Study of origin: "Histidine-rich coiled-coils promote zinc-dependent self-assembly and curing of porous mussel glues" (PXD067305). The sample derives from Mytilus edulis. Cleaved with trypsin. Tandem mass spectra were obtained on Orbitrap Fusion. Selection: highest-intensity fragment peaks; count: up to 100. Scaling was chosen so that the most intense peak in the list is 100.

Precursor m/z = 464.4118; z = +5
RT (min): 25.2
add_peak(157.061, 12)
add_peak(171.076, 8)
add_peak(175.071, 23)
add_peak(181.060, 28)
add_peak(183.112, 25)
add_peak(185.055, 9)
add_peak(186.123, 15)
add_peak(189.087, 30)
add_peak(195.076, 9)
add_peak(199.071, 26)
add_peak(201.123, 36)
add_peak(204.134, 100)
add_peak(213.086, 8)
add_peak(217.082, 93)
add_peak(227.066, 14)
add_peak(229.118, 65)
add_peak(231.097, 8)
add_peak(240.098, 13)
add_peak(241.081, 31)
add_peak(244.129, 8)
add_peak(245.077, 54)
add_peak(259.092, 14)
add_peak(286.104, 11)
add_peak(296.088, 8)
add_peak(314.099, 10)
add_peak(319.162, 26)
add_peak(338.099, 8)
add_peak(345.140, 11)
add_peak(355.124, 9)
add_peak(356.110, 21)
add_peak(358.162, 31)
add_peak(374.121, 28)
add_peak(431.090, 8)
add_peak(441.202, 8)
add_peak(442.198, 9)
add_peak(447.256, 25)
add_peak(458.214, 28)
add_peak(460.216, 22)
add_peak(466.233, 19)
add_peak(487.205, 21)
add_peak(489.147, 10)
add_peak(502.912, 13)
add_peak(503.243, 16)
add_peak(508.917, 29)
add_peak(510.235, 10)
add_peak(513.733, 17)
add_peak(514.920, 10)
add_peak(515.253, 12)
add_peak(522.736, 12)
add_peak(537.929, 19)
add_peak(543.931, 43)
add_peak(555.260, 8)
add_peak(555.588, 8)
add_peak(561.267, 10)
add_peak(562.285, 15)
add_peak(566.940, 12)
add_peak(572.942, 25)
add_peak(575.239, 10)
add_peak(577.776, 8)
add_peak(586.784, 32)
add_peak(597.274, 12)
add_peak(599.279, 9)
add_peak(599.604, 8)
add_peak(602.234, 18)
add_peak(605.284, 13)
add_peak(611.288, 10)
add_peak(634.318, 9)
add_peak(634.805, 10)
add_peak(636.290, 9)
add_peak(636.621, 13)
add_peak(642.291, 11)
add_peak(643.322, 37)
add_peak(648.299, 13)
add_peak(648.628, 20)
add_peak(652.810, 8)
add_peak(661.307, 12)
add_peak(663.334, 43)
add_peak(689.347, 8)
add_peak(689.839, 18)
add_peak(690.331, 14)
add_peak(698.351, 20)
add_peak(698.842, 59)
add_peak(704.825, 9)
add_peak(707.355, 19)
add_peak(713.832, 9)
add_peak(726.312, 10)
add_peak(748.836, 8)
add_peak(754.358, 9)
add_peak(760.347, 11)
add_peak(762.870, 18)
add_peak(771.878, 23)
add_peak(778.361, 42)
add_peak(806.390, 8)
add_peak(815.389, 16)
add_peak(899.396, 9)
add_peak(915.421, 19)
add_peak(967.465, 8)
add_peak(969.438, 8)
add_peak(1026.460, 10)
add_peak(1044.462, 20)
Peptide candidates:
1) LDEEDSSEQLKEHDTDKDGK - 0.99
Molecular formula: C93H148N26O43 | Backbone bonds with an ion: 17 of 19 | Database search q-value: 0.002 | From protein: EF-hand domain-containing protein (MEDL_62387, A0A8S3VAT8) | Position in protein: 131-150 | Order taken from the database: L1-D2, G19-K20
Explained peaks: 157.061 -> SS-H2O internal | 175.071 -> SS internal | 186.123 -> y2-H2O | 189.087 -> SE-CO internal | 199.071 -> SE-H2O internal | 201.123 -> a2 | 204.134 -> y2 | 217.082 -> SE internal | 227.066 -> DE-H2O internal | 229.118 -> b2 | 231.097 -> EE-CO internal | 241.081 -> EE-H2O internal | 244.129 -> DK internal | 245.077 -> DE internal | 259.092 -> EE internal | 319.162 -> y3 | 345.140 -> SEQ internal | 356.110 -> DEE-H2O internal | 358.162 -> b3 | 374.121 -> DEE internal | 447.256 -> y4 | 458.214 -> y8^2 | 487.205 -> b4 | 489.147 -> DEED internal | 510.235 -> KEHD internal | 513.733 -> y9-H2O^2 | 514.920 -> y13^3 | 515.253 -> y13^3 M+1 | 522.736 -> y9^2 | 543.931 -> y14^3 | 562.285 -> y5 | 572.942 -> y15^3 | 577.776 -> y10-H2O^2 | 586.784 -> y10^2 | 602.234 -> b5 | 611.288 -> y16^3 | 634.318 -> y11-H2O^2 | 643.322 -> y11^2 | 663.334 -> y6 | 698.351 -> y12-H2O^2 | 698.842 -> y12-NH3^2 | 707.355 -> y12^2 | 760.347 -> y7-H2O | 762.870 -> y13-H2O^2 | 771.878 -> y13^2 | 778.361 -> y7 | 806.390 -> y14-H2O^2 | 815.389 -> y14^2 | 915.421 -> y8 | 1026.460 -> y9-H2O | 1044.462 -> y9